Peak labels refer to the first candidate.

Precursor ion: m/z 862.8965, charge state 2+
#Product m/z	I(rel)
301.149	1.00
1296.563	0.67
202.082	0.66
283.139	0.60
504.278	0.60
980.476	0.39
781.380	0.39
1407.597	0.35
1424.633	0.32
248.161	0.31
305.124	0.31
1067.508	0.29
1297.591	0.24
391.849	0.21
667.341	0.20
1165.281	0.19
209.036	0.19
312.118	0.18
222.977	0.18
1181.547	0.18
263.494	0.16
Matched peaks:
248.161,y2 +TK
504.278,y4 +QQ
667.341,y5 +Y
781.380,y6 +N
980.476,y8 +AQ
1067.508,y9 +S
1181.547,y10 +N
1296.563,y11 +D
1424.633,y12 +Q
202.082,b2 +NS
301.149,b3 +V
1407.597,y12-NH3
283.139,b3-H2O
Peptide call: NSVQDNSAQNYQQTK (secure)
Mods: none | Formula: C69H109N23O29 | Calculated monoisotopic mass: 1723.7762 Da | Error: +1.3 ppm | Share of listed intensity explained: 78% | Taxon: Psylliodes chrysocephalus | Order taken from the database: N1-S2, A8-Q9, T14-K15

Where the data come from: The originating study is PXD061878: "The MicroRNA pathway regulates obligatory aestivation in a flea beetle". Species sampled: Psylliodes chrysocephalus. The protein sample was treated with trypsin for digestion. Instrument: Q Exactive; fragmentation: HCD.